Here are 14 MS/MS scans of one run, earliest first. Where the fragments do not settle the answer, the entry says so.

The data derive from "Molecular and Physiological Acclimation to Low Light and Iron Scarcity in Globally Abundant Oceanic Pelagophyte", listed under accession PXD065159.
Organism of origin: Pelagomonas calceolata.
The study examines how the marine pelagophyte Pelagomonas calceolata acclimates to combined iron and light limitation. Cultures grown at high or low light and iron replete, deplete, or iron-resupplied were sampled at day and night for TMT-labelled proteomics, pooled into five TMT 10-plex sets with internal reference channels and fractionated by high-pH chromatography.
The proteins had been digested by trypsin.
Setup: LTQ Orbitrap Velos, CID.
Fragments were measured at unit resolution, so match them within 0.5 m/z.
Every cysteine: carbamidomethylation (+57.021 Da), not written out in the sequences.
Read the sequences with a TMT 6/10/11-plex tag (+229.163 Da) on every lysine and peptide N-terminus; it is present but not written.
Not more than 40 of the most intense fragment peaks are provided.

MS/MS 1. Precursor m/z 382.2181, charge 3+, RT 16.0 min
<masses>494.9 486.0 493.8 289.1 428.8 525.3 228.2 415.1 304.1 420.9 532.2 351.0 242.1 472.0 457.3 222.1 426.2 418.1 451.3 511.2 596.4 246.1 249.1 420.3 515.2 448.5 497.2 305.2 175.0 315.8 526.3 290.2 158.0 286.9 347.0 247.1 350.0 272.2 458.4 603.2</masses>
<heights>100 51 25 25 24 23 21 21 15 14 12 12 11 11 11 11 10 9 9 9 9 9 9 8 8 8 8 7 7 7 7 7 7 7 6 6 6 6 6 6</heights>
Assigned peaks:
* 486.0 = b8++
* 289.1 = y3
* 428.8 = b6++
* 525.3 = b3-NH3
* 532.2 = y5
* 457.3 = b7++
* 222.1 = b2++
* 426.2 = b2-NH3
* 418.1 = y4
* 515.2 = y5-NH3
* 175.0 = y1
* 526.3 = b3-NH3 isotope
* 158.0 = y1-NH3
* 603.2 = y6
Candidates: {"GRVANEGGR": 0.98}
Theoretical neutral mass: 1143.6312 Da
Explained intensity: 37%
Backbone bonds with an ion: 7 of 8
Species: Pelagomonas calceolata
Order not fixed by the main ion series: G1-R2

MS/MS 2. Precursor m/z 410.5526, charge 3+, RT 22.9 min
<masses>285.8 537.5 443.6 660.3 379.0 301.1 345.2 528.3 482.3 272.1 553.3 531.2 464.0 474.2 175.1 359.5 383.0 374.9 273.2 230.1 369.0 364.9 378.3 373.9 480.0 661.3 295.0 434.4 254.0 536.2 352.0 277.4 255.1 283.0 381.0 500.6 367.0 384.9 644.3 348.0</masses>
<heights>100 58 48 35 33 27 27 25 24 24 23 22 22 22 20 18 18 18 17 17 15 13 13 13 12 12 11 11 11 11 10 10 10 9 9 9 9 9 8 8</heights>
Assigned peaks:
* 285.8 = y5++
* 443.6 = y8++
* 660.3 = b4
* 379.0 = y7++
* 345.2 = b1
* 528.3 = b8++
* 272.1 = y2
* 531.2 = b3
* 474.2 = b2
* 175.1 = y1
* 480.0 = b7++
* 661.3 = b4 isotope
Candidates: {"DEGEAARPR": 0.85}
Theoretical neutral mass: 1228.6363 Da
Explained intensity: 47%
Backbone bonds with an ion: 6 of 8
Order not fixed by the main ion series: A5-R7

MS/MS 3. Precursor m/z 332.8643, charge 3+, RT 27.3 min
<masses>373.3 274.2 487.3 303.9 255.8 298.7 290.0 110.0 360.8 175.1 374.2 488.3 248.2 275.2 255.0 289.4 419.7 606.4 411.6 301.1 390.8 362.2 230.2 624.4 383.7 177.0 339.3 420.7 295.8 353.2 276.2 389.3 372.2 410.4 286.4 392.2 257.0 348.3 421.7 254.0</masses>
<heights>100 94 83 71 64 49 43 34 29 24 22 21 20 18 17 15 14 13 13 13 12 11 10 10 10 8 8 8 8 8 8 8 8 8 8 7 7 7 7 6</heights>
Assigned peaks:
* 373.3 = y3
* 274.2 = y2
* 487.3 = b3
* 303.9 = b4-H2O++
* 255.8 = y4++
* 110.0 = immonium H
* 175.1 = y1
* 374.2 = y3 isotope
* 488.3 = b3 isotope
* 411.6 = b6++
* 301.1 = b1
* 362.2 = b5++
* 624.4 = b4
* 353.2 = b5-H2O++
* 372.2 = b2
Candidates: {"AADHVVR": 0.90}
Theoretical neutral mass: 995.5715 Da
Explained intensity: 62%
Backbone bonds with an ion: 6 of 6
Species: Pelagomonas calceolata
Order not fixed by the main ion series: none

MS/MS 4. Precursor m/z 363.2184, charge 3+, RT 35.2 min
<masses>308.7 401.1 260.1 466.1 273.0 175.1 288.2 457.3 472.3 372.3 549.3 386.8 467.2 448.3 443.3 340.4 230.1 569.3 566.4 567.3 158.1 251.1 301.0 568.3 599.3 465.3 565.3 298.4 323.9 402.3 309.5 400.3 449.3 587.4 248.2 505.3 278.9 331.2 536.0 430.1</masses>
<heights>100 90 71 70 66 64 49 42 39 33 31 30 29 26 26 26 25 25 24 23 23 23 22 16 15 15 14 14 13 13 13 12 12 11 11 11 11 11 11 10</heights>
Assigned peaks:
* 308.7 = b3++
* 401.1 = y3 or b5++
* 175.1 = y1
* 288.2 = y2
* 457.3 = b6++
* 472.3 = y4
* 372.3 = y6++
* 158.1 = y1-NH3
* 251.1 = b2++
* 599.3 = b3-NH3
* 587.4 = y5
Candidates: {"DRDAIIR": 0.95}
Theoretical neutral mass: 1086.6348 Da
Explained intensity: 42%
Backbone bonds with an ion: 5 of 6
Species: Pelagomonas calceolata
Order not fixed by the main ion series: A4-I5

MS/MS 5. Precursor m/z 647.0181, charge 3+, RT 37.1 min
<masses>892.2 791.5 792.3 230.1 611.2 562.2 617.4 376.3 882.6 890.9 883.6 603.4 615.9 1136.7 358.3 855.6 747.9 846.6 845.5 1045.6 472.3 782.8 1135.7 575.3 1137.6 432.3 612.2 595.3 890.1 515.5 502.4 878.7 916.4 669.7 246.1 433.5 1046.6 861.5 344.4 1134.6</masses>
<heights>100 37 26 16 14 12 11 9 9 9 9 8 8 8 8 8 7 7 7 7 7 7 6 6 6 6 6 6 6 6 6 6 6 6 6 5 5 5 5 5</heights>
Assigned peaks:
* 791.5 = b6 or y14++
* 376.3 = y1
* 603.4 = b4
* 358.3 = b1
* 747.9 = y13++
* 845.5 = y5-NH3
* 502.4 = b3
* 1134.6 = b11
Candidates: {"QSGTSTGSAAGCLRK": 0.70}

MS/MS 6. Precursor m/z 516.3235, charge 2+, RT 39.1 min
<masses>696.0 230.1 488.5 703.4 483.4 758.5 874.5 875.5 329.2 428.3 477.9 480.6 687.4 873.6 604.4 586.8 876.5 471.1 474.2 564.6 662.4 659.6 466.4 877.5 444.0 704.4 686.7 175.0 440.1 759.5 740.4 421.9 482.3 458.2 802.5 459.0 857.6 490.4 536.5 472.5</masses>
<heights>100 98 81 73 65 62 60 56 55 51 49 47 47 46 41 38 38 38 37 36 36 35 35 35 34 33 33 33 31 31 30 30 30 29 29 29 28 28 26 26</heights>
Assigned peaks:
* 703.4 = y7
* 758.5 = b6
* 329.2 = b1
* 428.3 = b2
* 687.4 = b5
* 604.4 = y6
* 704.4 = y7 isotope
* 175.0 = y1
* 759.5 = b6 isotope
* 740.4 = b6-H2O
* 857.6 = b7
Candidates: {"VVASTAVR": 0.85}
Theoretical neutral mass: 1030.6338 Da
Explained intensity: 28%
Backbone bonds with an ion: 5 of 7
Species: Pelagomonas calceolata
Order not fixed by the main ion series: A3-T5

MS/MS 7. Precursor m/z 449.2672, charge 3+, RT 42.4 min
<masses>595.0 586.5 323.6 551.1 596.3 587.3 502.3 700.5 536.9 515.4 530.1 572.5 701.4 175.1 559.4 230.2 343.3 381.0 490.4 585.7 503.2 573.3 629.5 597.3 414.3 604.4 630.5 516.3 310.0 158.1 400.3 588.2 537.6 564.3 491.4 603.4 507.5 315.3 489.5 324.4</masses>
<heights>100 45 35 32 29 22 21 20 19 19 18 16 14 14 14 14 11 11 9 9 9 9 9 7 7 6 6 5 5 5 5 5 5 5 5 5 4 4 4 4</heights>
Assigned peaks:
* 586.5 = b9++
* 323.6 = b3++
* 551.1 = b8++
* 502.3 = y5 or y9++
* 700.5 = y7
* 515.4 = b7++
* 175.1 = y1
* 343.3 = b1
* 490.4 = b2
* 629.5 = b3-NH3
* 158.1 = y1-NH3
* 603.4 = y6
* 315.3 = a1
Candidates: {"LFRPTANAAR": 0.99}
Theoretical neutral mass: 1344.7829 Da
Explained intensity: 39%
Backbone bonds with an ion: 7 of 9
Species: Pelagomonas calceolata
Order not fixed by the main ion series: T5-N7

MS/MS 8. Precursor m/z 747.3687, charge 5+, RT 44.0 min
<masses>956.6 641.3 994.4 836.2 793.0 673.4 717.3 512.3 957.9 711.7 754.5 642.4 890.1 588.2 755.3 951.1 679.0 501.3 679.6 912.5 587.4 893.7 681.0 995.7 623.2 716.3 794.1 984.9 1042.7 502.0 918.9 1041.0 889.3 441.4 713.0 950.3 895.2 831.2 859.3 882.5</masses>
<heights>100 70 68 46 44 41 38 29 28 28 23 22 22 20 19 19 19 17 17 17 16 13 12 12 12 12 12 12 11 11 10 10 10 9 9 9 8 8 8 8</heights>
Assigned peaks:
* 641.3 = y5
* 836.2 = b15+++
* 793.0 = b14+++
* 512.3 = y4
* 711.7 = b12+++
* 754.5 = y6
* 642.4 = y5 isotope
* 681.0 = b7++
* 441.4 = y3
* 859.3 = y14++
Candidates: {"QKEECLNANNKDEDECSNLIEAHER": 0.90}
Theoretical neutral mass: 3731.8088 Da
Explained intensity: 32%
Backbone bonds with an ion: 9 of 24
Species: Pelagomonas calceolata
Order not fixed by the main ion series: Q1-N7, A8-K11, E13-D14, C16-L19, H23-R25

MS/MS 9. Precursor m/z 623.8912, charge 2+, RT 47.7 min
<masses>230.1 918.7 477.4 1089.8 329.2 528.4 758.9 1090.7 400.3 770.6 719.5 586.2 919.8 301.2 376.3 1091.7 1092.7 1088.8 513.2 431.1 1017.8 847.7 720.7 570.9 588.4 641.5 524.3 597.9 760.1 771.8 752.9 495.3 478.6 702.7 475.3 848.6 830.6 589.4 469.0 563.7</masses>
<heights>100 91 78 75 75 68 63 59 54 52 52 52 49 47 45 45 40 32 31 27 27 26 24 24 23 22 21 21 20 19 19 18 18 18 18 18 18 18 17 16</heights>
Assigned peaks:
* 918.7 = y6
* 477.4 = y2
* 329.2 = b1
* 528.4 = b3
* 400.3 = b2
* 770.6 = b5
* 719.5 = y4
* 919.8 = y6 isotope
* 301.2 = a1
* 376.3 = y1
* 847.7 = y5
* 720.7 = y4 isotope
* 588.4 = y3-H2O
* 641.5 = b4
* 771.8 = b5 isotope
* 478.6 = y2 isotope
* 848.6 = y5 isotope
* 830.6 = y5-NH3
Candidates: {"VAQLETK": 0.95}
Theoretical neutral mass: 1245.7698 Da
Explained intensity: 51%
Backbone bonds with an ion: 6 of 6
Species: Pelagomonas calceolata
Order not fixed by the main ion series: none

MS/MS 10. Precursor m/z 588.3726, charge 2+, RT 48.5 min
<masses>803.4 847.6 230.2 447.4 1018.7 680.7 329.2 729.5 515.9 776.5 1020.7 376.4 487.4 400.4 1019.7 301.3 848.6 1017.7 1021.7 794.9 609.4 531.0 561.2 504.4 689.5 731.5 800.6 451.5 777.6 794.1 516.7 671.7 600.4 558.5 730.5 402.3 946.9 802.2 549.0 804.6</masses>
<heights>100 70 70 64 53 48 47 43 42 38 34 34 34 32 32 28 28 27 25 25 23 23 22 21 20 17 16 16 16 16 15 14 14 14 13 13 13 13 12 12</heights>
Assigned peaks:
* 847.6 = y6
* 447.4 = y2
* 329.2 = b1
* 729.5 = b5
* 776.5 = y5
* 376.4 = y1
* 487.4 = b3
* 400.4 = b2
* 301.3 = a1
* 848.6 = y6 isotope
* 689.5 = y4
* 800.6 = b6
* 777.6 = y5 isotope
* 600.4 = b4
* 558.5 = y3-H2O
* 730.5 = b5 isotope
Candidates: {"VASLEAK": 0.95}
Theoretical neutral mass: 1174.7327 Da
Explained intensity: 43%
Backbone bonds with an ion: 6 of 6
Order not fixed by the main ion series: none

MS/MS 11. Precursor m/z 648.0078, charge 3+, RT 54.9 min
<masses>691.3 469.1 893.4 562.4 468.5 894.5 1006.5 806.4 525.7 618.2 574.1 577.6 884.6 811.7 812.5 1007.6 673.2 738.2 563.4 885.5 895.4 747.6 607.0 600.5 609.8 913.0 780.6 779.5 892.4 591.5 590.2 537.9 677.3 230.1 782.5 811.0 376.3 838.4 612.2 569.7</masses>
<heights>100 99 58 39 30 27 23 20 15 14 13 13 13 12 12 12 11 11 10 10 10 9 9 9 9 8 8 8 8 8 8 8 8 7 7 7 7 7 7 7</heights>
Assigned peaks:
* 691.3 = b8++
* 469.1 = b4++
* 893.4 = y7
* 562.4 = y4
* 894.5 = y7 isotope
* 1006.5 = y8
* 806.4 = y6
* 525.7 = b5++
* 884.6 = b11++
* 1007.6 = y8 isotope
* 563.4 = y4 isotope
* 747.6 = b9++
* 677.3 = y5
Candidates: {"SKFDLSEDLCNR": 0.98}
Theoretical neutral mass: 1941.0032 Da
Explained intensity: 62%
Backbone bonds with an ion: 7 of 11
Species: Pelagomonas calceolata
Order not fixed by the main ion series: S1-D4, C10-N11

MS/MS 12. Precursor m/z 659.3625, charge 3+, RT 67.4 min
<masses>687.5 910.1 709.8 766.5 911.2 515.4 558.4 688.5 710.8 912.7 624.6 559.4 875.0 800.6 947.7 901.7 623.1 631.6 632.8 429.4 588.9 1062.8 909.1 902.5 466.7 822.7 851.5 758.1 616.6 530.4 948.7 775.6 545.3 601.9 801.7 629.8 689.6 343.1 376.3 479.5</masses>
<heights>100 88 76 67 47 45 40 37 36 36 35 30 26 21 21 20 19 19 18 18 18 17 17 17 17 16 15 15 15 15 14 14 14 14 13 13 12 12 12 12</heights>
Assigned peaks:
* 687.5 = y6 or b4
* 709.8 = b10++ or y12++
* 515.4 = b7++
* 558.4 = b3
* 559.4 = y5
* 800.6 = y7
* 947.7 = y8
* 901.7 = b14++
* 429.4 = b2
* 588.9 = b8++
* 1062.8 = y9
* 822.7 = b12++
* 530.4 = a3
* 948.7 = y8 isotope
* 801.7 = y7 isotope
Candidates: {"AQEEARDFIQLLGTR": 0.99}
Theoretical neutral mass: 1975.0690 Da
Explained intensity: 43%
Backbone bonds with an ion: 8 of 14
Order not fixed by the main ion series: A1-Q2, E4-R6, I9-Q10, G13-T14

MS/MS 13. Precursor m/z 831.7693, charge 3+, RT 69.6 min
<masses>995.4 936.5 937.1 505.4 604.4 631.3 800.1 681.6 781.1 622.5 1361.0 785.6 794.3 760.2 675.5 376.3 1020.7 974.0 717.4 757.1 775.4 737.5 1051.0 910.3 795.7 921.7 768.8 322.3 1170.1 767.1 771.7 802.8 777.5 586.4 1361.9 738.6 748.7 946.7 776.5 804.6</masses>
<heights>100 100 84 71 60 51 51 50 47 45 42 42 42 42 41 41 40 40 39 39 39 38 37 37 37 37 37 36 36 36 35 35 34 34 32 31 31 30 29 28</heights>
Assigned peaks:
* 936.5 = b17-H2O++
* 505.4 = y2
* 604.4 = y3
* 631.3 = b11++
* 622.5 = b11-H2O++
* 675.5 = y4
* 376.3 = y1
* 1020.7 = y7
* 737.5 = b13++
* 910.3 = b16++
* 776.5 = y5
Candidates: {"DASELDSSVAGVLDETAVEK": 0.90}
Theoretical neutral mass: 2492.2899 Da
Explained intensity: 31%
Backbone bonds with an ion: 7 of 19
Species: Pelagomonas calceolata
Order not fixed by the main ion series: D1-G11, V12-L13, D14-E15

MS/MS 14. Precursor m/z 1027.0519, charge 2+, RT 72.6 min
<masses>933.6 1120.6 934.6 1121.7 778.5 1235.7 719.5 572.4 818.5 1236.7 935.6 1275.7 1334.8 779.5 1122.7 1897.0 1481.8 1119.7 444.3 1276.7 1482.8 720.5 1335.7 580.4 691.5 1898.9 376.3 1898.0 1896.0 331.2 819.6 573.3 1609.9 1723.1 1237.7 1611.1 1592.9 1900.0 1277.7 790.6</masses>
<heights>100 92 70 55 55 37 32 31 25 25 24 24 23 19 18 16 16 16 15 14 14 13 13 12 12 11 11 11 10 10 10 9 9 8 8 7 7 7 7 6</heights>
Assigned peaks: none made
Candidates: unidentified